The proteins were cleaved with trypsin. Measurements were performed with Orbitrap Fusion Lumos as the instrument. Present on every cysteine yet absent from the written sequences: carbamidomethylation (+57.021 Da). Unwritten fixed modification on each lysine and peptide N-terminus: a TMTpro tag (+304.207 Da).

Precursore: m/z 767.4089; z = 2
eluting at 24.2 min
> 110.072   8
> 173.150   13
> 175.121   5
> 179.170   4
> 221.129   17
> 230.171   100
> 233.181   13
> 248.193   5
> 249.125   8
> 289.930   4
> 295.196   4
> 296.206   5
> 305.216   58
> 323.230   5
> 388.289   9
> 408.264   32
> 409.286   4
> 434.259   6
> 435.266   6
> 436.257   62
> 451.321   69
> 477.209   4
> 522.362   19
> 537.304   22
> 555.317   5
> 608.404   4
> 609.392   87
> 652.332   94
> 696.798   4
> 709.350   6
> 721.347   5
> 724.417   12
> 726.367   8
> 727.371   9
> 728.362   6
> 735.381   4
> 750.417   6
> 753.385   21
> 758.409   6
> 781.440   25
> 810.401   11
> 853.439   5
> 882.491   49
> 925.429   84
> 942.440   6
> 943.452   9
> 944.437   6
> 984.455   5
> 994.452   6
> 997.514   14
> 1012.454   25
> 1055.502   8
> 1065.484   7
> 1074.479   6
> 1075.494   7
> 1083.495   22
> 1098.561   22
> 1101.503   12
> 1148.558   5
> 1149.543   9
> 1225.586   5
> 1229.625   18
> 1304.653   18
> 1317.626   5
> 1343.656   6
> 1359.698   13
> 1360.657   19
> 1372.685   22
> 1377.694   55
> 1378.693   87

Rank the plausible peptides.
1. MTDTGDSAK 0.99

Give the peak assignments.
y1	451.321
y2	522.362
y3	609.392
y4	724.417
y5	781.440
y6	882.491
y7	997.514
y8	1098.561
b1	436.257
b2	537.304
b3	652.332
b4	753.385
b5	810.401
b6	925.429
b7	1012.454
b8	1083.495
b7-H2O	994.452
b8-H2O	1065.484
a1	408.264
a8	1055.502
prec-H2O^2	758.409
intact tag	305.216

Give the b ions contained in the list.
b1, b2, b3, b4, b5, b6, b7 and b8.